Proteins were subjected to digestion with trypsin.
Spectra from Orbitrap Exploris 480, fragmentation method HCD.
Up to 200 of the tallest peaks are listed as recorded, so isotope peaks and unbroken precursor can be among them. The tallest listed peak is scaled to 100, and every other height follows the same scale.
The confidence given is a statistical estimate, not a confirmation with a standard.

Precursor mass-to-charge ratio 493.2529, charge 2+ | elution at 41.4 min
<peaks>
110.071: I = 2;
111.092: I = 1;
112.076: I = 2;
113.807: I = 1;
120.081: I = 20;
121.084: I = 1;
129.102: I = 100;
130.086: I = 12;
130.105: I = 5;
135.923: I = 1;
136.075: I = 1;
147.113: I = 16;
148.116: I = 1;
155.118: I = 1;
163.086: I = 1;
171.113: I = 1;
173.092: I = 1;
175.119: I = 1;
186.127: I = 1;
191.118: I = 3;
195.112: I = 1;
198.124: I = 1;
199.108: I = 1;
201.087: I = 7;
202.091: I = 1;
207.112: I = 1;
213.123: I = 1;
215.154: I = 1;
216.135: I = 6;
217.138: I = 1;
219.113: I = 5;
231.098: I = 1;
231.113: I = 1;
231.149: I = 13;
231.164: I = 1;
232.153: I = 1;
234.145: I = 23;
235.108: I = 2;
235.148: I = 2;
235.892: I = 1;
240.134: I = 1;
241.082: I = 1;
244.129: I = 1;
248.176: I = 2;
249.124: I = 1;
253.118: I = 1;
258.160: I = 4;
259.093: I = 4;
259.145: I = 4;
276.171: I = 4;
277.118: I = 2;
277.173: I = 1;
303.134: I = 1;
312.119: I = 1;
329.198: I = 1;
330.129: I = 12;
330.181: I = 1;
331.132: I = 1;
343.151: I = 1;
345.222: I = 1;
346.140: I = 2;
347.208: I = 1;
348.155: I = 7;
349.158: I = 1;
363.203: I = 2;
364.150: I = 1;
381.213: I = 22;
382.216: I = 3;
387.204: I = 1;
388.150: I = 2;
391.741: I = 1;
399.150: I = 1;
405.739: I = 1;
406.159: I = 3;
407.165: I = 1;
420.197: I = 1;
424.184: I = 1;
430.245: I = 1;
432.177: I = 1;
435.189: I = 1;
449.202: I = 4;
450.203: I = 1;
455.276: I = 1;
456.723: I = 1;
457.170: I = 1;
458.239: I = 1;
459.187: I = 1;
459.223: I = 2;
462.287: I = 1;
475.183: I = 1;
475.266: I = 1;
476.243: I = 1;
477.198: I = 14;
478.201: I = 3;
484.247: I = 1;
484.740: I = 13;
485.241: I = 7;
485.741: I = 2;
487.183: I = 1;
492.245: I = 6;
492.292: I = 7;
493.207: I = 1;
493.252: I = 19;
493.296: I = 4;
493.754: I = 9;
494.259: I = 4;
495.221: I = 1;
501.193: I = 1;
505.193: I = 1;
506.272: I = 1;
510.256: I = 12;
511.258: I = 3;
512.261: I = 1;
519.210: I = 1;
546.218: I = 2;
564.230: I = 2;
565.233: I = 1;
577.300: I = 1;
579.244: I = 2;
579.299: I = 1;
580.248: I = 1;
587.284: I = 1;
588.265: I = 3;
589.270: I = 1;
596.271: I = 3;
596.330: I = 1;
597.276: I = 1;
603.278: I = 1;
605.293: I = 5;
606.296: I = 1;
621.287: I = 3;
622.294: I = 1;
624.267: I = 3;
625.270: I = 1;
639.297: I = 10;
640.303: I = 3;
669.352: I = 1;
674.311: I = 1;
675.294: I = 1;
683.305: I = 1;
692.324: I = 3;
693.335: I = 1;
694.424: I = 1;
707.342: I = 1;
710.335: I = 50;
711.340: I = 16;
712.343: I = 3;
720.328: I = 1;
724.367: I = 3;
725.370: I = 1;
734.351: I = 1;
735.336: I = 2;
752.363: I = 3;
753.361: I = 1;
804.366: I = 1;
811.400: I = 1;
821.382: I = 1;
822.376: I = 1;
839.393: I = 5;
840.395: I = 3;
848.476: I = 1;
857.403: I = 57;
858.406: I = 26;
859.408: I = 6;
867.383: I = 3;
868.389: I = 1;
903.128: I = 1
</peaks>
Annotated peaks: F immonium at 120.081, F immonium 13C at 121.084, y1-H2O at 129.102, y1-NH3 at 130.086, y1-H2O 13C at 130.105, y1 at 147.113, y1 13C at 148.116, internal AE-CO at 173.092, internal FA-CO at 191.118, internal AE at 201.087, internal AE 13C at 202.091, internal FS-CO at 207.112, y2-H2O at 216.135, y2-H2O 13C at 217.138, internal FA at 219.113, internal EE-CO at 231.098, y2 at 234.145, internal FS at 235.108, y2 13C at 235.148, internal EE-H2O at 241.082, a2 at 248.176, internal EF-CO at 249.124, b2-H2O at 258.160, internal EE at 259.093, b2-NH3 at 259.145, b2 at 276.171, internal EF at 277.118, b2 13C at 277.173, internal AEE-H2O at 312.119, b3-H2O at 329.198, internal AEE at 330.129, b3-NH3 at 330.181, internal AEE 13C at 331.132, internal EFS-H2O at 346.140, b3 at 347.208, internal FAE at 348.155, internal FAE 13C at 349.158, y3-H2O at 363.203, internal EFS at 364.150, y3 at 381.213, y3 13C at 382.216, internal EEF-H2O at 388.150, internal EEF at 406.159, internal EEF 13C at 407.165, b7++ at 420.197, b4-H2O at 458.239, b4-NH3 at 459.223, internal FAEE at 477.198, internal FAEE 13C at 478.201, p-H2O++ at 484.247, p-NH3++ at 484.740, p-NH3++ 13C at 485.241, p-NH3++ 13C2 at 485.741, y4-H2O at 492.245, p++ at 493.252, p++ 13C at 493.754, p++ 13C2 at 494.259, y4 at 510.256, y4 13C at 511.258, y4 13C2 at 512.261, a5 at 577.300, b5-H2O at 587.284, b5-NH3 at 588.265, b5-NH3 13C at 589.270, b5 at 605.293, b5 13C at 606.296, y5-H2O at 621.287, y5-H2O 13C at 622.294, y5 at 639.297, y5 13C at 640.303, y6-H2O at 692.324, y6 at 710.335, y6 13C at 711.340, y6 13C2 at 712.343, a6 at 724.367, a6 13C at 725.370, b6-H2O at 734.351, b6-NH3 at 735.336, b6 at 752.363, b6 13C at 753.361, a7 at 811.400, b7-H2O at 821.382, b7 at 839.393, b7 13C at 840.395, y7 at 857.403, y7 13C at 858.406, y7 13C2 at 859.408
Best candidate: KFAEEFSK
Confidence: firm
PTMs: none
Molecular formula: C46H68N10O14
Precursor mass error: -0.4 ppm
Share of listed intensity explained: 86%
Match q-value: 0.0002
Order taken from the database: none